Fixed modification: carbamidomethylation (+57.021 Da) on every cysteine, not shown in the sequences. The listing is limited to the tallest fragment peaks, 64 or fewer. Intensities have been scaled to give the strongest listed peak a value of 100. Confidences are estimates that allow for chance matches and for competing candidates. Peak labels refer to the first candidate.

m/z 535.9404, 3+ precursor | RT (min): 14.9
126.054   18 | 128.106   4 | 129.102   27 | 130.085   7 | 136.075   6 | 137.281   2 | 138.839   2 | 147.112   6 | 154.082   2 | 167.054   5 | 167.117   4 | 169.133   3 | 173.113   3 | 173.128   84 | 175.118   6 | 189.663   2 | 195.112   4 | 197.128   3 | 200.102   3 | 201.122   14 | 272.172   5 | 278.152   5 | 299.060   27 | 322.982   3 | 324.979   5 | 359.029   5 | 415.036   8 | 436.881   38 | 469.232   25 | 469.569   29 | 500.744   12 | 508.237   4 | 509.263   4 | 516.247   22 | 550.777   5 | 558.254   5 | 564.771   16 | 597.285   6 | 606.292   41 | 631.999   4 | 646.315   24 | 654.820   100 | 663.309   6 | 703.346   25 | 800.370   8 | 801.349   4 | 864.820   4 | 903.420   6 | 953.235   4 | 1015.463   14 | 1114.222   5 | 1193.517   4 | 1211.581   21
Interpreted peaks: 147.11 is y1, 278.15 is y2, 663.31 is y5, 800.37 is y6, 1015.46 is y8, 508.24 is y8++, 1211.58 is y10, 606.29 is y10++, 654.82 is y11++, 436.88 is y11+++, 703.35 is y12++, 469.23 is y12+++, 201.12 is b2, 129.10 is y1-H2O, 130.09 is y1-NH3, 597.29 is y10-H2O++, 646.32 is y11-NH3++, 173.13 is a2, 167.12 is int PP-CO, 169.13 is int VP-CO, 195.11 is int PP, 197.13 is int VP, 469.57 is y12+++ 13C
Best match: TVPPPVNTHQEQMK - high, 99%
Elemental formula: C69H112N20O22S; Monoisotopic mass: 1604.7981 Da; Mass error: +0.8 ppm; Explained intensity: 71%; Bonds covered: 8 of 13; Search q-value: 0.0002; Protein's organism: Homo sapiens; Precursor neutral mass: 1604.799 Da

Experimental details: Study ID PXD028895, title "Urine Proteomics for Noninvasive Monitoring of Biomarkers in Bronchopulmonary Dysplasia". Sample source (organism): Homo sapiens. Sample conditions: material: urine; time: within 72 hours of birth; extract: MStern Blotting tryptic digest. Digestion: trypsin. How were the spectra acquired? On Q Exactive, using HCD.